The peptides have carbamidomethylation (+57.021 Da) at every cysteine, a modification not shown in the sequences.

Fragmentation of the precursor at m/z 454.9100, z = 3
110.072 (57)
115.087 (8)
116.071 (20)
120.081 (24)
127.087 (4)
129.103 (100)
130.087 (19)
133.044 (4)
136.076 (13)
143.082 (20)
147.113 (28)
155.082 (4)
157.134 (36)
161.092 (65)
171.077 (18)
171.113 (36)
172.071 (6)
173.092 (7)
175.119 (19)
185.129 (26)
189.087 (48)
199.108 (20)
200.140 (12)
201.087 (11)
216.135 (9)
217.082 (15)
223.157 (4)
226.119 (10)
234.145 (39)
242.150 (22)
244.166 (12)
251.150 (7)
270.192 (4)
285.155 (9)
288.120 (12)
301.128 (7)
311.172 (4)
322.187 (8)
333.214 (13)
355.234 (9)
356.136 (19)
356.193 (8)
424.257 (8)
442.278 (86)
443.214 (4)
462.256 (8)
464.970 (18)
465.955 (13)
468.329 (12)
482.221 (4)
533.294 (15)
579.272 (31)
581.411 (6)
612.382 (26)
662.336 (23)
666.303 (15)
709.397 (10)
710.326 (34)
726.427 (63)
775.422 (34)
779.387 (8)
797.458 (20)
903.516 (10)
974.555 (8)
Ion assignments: 147.113 is y(1) +K; 234.145 is y(2) +S; 333.214 is y(3) +V; 462.256 is y(4) +E; 533.294 is y(5) +A; 662.336 is y(6) +E; 775.422 is y(7) +L; 903.516 is y(8) +K; 974.555 is y(9) +A; 189.087 is b(2) +TS; 129.103 is y(1)-H2O; 130.087 is y(1)-NH3; 216.135 is y(2)-H2O; 171.077 is b(2)-H2O; 161.092 is a(2); 288.120 is SEA internal; 443.214 is LEAE internal
Peptide candidates: {"TSEAAKLEAEVSK": "99%"}
Share of listed intensity explained: 36%; Bonds covered: 10 of 12; Organism: Homo sapiens; Order taken from the database: T1-S2, E3-A4
Likely interfering peptide: LANGLPLGR, 2+, precursor 455.78. Ions: 175.119 is y(1); 185.129 is b(2); 356.193 is b(4); 442.278 is y(4); 612.382 is y(6); 726.427 is y(7)

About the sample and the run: The sample was sourced from Homo sapiens. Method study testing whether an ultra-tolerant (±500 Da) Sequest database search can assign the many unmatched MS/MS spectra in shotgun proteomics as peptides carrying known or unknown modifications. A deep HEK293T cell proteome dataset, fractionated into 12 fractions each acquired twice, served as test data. Experimental condition: strain: HEK293T; material: cells; method: Q Exactive, data-dependent MS/MS. Proteins were proteolysed with trypsin. Fragmentation method: HCD.